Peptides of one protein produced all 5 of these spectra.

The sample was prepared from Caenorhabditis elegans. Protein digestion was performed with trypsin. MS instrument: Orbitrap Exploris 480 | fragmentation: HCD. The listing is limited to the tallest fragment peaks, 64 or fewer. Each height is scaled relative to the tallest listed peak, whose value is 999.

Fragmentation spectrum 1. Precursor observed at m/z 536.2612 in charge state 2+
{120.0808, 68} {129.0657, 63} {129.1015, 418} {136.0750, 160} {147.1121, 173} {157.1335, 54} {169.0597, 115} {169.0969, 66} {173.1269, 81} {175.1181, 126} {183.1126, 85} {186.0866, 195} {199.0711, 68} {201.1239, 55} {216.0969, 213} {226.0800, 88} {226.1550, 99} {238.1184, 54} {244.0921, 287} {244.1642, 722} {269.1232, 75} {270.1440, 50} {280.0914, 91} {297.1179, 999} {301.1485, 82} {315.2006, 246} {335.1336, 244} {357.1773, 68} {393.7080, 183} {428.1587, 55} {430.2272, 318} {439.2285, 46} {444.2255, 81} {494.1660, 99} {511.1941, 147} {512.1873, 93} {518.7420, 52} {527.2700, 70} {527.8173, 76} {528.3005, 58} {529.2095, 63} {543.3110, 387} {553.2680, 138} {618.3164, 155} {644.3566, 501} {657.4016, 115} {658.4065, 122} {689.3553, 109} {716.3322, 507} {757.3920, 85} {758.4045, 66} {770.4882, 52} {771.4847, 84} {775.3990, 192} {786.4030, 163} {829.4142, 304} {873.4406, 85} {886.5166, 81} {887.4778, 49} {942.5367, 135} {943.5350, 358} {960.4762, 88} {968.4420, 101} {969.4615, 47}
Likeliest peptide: (pyro)-EGQMTIDAPK
P(correct): 0.90
Annotation: 129.1015: y1-H2O; 147.1121: y1; 169.0597: b2; 169.0969: internal-AP; 186.0866: internal-GQ; 226.1550: y2-H2O; 244.1642: y2; 269.1232: a3; 280.0914: b3-NH3; 297.1179: b3; 315.2006: y3; 428.1587: b4; 430.2272: y4; 511.1941: b5-H2O; 529.2095: b5; 543.3110: y5; 644.3566: y6; 757.3920: y7-H2O; 775.3990: y7; 960.4762: y9

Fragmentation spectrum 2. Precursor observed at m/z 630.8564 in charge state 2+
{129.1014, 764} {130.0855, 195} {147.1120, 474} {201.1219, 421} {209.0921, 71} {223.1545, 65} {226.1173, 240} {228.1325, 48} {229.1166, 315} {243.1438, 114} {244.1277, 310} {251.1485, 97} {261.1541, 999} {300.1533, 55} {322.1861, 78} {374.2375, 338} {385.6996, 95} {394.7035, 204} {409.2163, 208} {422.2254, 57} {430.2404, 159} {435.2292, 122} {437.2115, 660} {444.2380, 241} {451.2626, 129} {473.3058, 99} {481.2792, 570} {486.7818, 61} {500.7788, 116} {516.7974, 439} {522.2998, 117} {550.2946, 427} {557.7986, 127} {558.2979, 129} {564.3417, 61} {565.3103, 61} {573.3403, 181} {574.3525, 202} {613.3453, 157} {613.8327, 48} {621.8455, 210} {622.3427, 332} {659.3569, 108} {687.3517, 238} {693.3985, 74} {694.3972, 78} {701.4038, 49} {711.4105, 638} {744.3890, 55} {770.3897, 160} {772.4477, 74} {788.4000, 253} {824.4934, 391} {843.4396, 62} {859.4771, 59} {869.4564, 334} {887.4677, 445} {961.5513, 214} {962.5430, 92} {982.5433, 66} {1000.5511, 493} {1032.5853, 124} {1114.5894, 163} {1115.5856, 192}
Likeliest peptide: DLAHIHTVINK
P(correct): 0.99
Annotation: 129.1014: y1-H2O; 130.0855: y1-NH3; 147.1120: y1; 201.1219: a2; 223.1545: internal-HI-CO; 228.1325: internal-IN; 229.1166: b2; 243.1438: y2-H2O; 244.1277: y2-NH3; 251.1485: internal-HI; 261.1541: y2; 300.1533: b3; 322.1861: internal-LAH; 374.2375: y3; 385.6996: b7-H2O 2+; 394.7035: b7 2+; 409.2163: a4; 435.2292: b8-H2O 2+; 437.2115: b4; 444.2380: b8 2+; 451.2626: internal-IHTV; 473.3058: y4; 481.2792: y8 2+; 500.7788: b9 2+; 516.7974: y9 2+; 522.2998: a5; 550.2946: b5; 557.7986: b10 2+; 558.2979: b10 2+ isotope; 573.3403: y10 2+; 574.3525: y5; 621.8455: prec-H2O 2+; 622.3427: prec-NH3 2+; 659.3569: a6; 687.3517: b6; 693.3985: y6-H2O; 711.4105: y6; 770.3897: b7-H2O; 788.4000: b7; 824.4934: y7; 859.4771: a8; 869.4564: b8-H2O; 887.4677: b8; 961.5513: y8; 982.5433: b9-H2O; 1000.5511: b9; 1032.5853: y9; 1114.5894: b10; 1115.5856: b10 isotope

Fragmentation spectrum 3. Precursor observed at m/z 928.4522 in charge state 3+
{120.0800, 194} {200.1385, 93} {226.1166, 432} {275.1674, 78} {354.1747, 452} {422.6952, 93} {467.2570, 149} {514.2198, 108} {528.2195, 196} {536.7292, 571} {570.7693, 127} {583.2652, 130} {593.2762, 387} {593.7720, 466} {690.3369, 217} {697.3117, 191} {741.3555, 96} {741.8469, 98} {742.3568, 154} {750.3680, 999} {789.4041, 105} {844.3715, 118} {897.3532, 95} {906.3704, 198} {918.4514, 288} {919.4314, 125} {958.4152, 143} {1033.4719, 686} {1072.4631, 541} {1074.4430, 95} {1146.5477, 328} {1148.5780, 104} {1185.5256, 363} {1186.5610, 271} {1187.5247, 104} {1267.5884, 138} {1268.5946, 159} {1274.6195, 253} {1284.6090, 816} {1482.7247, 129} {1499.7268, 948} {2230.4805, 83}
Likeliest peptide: HSMLNNFNNIVPQQLN(deam)EVENTAQK
P(correct): 0.95
Annotation: 120.0800: imm. F; 226.1166: internal-PQ; 275.1674: y2; 354.1747: internal-PQQ; 422.6952: b7 2+; 467.2570: internal-PQQL; 528.2195: b9-NH3 2+; 536.7292: b9 2+; 583.2652: b5; 593.2762: b10 2+; 690.3369: y6; 697.3117: b6; 741.3555: y13-H2O 2+; 741.8469: y13-NH3 2+; 750.3680: y13 2+; 789.4041: y7; 844.3715: b7; 918.4514: y8; 958.4152: b8; 1033.4719: y9; 1072.4631: b9; 1146.5477: y10; 1185.5256: b10; 1267.5884: b11-NH3; 1268.5946: b11-NH3 isotope; 1274.6195: y11; 1284.6090: b11; 1482.7247: y13-NH3; 1499.7268: y13

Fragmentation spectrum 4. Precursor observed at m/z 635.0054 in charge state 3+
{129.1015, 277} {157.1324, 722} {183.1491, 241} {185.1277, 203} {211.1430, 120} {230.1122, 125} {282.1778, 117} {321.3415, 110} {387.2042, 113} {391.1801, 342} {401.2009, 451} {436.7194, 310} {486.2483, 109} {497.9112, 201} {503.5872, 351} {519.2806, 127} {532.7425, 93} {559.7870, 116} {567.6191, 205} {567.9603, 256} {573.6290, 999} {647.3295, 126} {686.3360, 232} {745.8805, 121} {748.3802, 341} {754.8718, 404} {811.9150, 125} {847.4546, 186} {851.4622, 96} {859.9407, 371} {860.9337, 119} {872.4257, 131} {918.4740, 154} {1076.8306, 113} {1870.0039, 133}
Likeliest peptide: ALPIHTSAGHAVTQKPSST
P(correct): 0.99
Annotation: 157.1324: a2; 183.1491: internal-LP-CO; 185.1277: b2; 211.1430: internal-LP; 230.1122: internal-TQ; 282.1778: b3; 391.1801: y4; 519.2806: y5; 573.6290: y17 3+; 647.3295: y6; 686.3360: y14 2+; 745.8805: y15-H2O 2+; 748.3802: y7; 754.8718: y15 2+; 847.4546: y8; 859.9407: y17 2+; 918.4740: y9

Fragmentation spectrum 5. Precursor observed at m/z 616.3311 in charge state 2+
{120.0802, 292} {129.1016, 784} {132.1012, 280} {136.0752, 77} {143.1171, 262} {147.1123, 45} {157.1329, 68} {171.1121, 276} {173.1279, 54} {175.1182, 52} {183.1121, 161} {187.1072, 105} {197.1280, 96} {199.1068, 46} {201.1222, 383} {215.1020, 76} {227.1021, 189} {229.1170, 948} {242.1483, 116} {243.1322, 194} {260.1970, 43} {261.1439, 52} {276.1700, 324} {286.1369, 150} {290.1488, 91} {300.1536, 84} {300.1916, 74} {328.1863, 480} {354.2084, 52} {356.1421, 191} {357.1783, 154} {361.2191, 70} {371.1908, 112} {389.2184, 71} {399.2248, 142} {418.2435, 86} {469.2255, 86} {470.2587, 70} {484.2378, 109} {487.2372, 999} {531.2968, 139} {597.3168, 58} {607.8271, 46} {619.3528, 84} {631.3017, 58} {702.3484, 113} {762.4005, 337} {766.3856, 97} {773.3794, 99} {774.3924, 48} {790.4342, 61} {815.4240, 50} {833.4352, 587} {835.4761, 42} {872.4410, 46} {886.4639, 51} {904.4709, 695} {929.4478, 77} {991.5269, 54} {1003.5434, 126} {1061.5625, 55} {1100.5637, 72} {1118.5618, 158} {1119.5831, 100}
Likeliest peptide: LDVAAFKPEEL
P(correct): 0.99
Annotation: 120.0802: imm. F; 132.1012: y1; 143.1171: internal-VA-CO; 171.1121: internal-VA; 187.1072: internal-DV-CO; 199.1068: internal-PE-CO; 201.1222: a2; 215.1020: internal-DV; 227.1021: internal-PE; 229.1170: b2; 242.1483: internal-VAA; 243.1322: y2-H2O; 261.1439: y2; 276.1700: internal-FK; 286.1369: internal-DVA; 290.1488: internal-AAF; 300.1916: a3; 328.1863: b3; 356.1421: internal-PEE; 357.1783: internal-DVAA; 389.2184: internal-VAAF; 399.2248: b4; 418.2435: internal-AAFK; 469.2255: y4-H2O; 470.2587: b5; 484.2378: internal-KPEE; 487.2372: y4; 597.3168: y5-H2O; 762.4005: y6; 815.4240: y7-H2O; 833.4352: y7; 886.4639: y8-H2O; 904.4709: y8; 1003.5434: y9; 1100.5637: b10; 1118.5618: y10

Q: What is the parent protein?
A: Stress-induced protein 1 (sip-1, Q20363).

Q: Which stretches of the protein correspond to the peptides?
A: HSMLNNFNNIVPQQLNEVENTAQK (29-52), LDVAAFKPEEL (57-67), DLAHIHTVINK (106-116), EGQMTIDAPK (117-126), ALPIHTSAGHAVTQKPSST (135-153).

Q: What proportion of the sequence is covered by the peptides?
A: covered=75; length=159 residues; coverage=47%